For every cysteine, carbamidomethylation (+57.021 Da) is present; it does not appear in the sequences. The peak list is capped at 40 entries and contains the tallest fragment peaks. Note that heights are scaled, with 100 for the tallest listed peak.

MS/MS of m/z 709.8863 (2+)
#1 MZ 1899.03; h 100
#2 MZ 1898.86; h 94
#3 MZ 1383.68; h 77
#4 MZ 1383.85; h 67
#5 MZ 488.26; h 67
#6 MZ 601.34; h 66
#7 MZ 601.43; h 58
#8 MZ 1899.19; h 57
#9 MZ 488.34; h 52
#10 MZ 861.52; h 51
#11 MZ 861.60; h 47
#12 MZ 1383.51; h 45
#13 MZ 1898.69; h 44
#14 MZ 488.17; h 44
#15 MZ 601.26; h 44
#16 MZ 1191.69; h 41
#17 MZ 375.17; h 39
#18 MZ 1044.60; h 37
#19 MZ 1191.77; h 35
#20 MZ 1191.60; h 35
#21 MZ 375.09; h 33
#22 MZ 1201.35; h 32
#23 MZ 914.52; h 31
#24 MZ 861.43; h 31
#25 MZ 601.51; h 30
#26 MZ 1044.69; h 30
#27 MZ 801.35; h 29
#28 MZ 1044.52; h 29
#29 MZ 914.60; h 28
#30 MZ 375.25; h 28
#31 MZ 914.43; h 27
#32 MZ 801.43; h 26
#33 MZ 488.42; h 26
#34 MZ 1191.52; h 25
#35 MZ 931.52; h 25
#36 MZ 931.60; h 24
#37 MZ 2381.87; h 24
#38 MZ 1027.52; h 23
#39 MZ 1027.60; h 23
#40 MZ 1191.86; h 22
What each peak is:
mz,ion
375.17,y3 +NNK
488.26,y4 +I
601.34,y5 +I
861.52,y7 +FI
1191.69,y10 +SNE
931.52,b8
1044.60,b9 +I
801.35,b7-17
914.60,b8-17
1027.52,b9-17
Proposed sequence: INSNEFIIINNK, probability 90%
Chemical formula: C63H103N17O20
Calculated monoisotopic mass: 1417.7565 Da
Matched intensity: 25%
Bonds covered: 5 of 11

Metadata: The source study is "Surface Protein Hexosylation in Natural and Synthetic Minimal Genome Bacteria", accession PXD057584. Species listed for the study: Mycoplasmoides genitalium G37 and Mycoplasma mycoides subsp. capri str. GM12. Enzyme used for proteolysis: trypsin. Instrument = LTQ Orbitrap Velos Pro. The fragment scans are low resolution (about ±0.5 m/z).